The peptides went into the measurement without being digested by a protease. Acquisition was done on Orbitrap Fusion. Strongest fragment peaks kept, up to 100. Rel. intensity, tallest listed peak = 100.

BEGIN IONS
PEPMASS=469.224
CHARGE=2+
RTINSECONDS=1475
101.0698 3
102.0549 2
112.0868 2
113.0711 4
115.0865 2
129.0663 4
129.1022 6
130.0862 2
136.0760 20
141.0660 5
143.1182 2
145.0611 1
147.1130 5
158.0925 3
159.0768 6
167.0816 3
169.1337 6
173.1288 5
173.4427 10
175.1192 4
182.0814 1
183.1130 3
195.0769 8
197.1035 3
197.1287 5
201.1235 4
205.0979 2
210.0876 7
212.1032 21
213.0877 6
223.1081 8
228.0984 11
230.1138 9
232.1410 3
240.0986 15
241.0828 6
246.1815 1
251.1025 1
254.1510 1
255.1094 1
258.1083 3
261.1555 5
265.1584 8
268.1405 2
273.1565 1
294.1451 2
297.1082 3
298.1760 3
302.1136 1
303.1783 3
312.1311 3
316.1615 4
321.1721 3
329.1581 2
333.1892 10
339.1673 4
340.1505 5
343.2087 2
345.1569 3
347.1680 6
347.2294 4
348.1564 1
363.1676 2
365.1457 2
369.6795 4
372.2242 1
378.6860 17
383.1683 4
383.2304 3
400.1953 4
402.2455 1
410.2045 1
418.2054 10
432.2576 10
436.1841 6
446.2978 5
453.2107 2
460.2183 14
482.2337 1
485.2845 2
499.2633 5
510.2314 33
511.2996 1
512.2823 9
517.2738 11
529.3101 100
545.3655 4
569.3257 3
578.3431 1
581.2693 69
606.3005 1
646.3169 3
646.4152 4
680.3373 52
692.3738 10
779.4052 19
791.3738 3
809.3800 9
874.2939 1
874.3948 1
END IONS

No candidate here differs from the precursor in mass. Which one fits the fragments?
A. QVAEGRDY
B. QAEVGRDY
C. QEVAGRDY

It's C: QEVAGRDY. Series b and y, matched ions: 7 for A, 8 for B and 10 for C.

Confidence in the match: 99%
Ions assigned:
101.0698 → a1+
102.0549 → imm(E)
112.0868 → imm(R-NH3)
136.0760 → imm(Y)
182.0814 → y1+
230.1138 → a2+
240.0986 → b2-H2O+
241.0828 → b2-NH3+
258.1083 → b2+
297.1082 → y2+
321.1721 → b6++
329.1581 → int. GRD
339.1673 → b3-H2O+
340.1505 → b3-NH3+
369.6795 → b7-H2O++
378.6860 → b7++
400.1953 → int. AGRD
410.2045 → b4-H2O+
436.1841 → y3-NH3+
453.2107 → y3+
460.2183 → precursor-H2O++
510.2314 → y4+
581.2693 → y5+
680.3373 → y6+
791.3738 → y7-H2O+
809.3800 → y7+